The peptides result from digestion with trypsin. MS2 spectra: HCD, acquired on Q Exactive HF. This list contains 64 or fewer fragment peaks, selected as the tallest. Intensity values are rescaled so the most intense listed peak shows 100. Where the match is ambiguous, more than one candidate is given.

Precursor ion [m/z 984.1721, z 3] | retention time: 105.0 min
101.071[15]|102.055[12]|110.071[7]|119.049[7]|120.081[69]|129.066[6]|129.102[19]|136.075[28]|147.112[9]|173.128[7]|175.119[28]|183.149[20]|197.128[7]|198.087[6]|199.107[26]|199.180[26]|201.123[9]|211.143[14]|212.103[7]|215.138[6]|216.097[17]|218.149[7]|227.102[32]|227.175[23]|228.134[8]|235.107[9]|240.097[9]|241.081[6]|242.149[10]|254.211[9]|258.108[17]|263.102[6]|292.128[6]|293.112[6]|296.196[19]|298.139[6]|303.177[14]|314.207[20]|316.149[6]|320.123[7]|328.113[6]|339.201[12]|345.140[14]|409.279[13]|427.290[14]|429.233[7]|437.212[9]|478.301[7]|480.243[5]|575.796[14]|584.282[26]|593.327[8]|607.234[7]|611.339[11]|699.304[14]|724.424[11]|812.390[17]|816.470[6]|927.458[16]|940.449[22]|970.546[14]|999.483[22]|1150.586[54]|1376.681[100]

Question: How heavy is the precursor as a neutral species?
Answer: Taking the proton mass 1.00728 off the m/z and then multiplying by 3 gives 2949.494 Da.

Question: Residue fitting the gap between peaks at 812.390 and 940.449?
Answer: Spacing 128.059 -> glutamine (Q), residue mass 128.059.

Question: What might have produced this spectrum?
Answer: ILSILDSIDFSQEIPEPLQLDFFDR
Conf.: 99%
Lower-ranked matches: nothing close

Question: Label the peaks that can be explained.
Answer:
- 1376.681: y11
- 120.081: Imm-F
- 1150.586: y9
- 227.102: PE internal
- 175.119: y1
- 199.180: a2
- 584.282: y4
- 199.107: PE-CO internal
- 227.175: b2
- 940.449: y7
- 183.149: IP-CO internal
- 314.207: b3
- 296.196: b3-H2O
- 812.390: y6
- 258.108: QE internal
- 216.097: SQ internal
- 101.071: Imm-Q
- 575.796: y9(2+)
- 427.290: b4
- 211.143: IP internal
- 345.140: SQE internal
- 699.304: y5
- 970.546: b9
- 409.279: b4-H2O
- 339.201: PLQ internal
- 102.055: Imm-E
- 724.424: b7-H2O
- 242.149: LQ internal
- 240.097: QE-H2O internal
- 201.123: LS internal
- 235.107: FS internal
- 437.212: y3
- 173.128: LS-CO internal
- 429.233: SILD internal
- 263.102: DF internal
- 198.087: SQ-H2O internal
- 298.139: LDS-H2O internal
- 316.149: LDS internal

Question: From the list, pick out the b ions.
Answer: b2, b3, b4 and b9.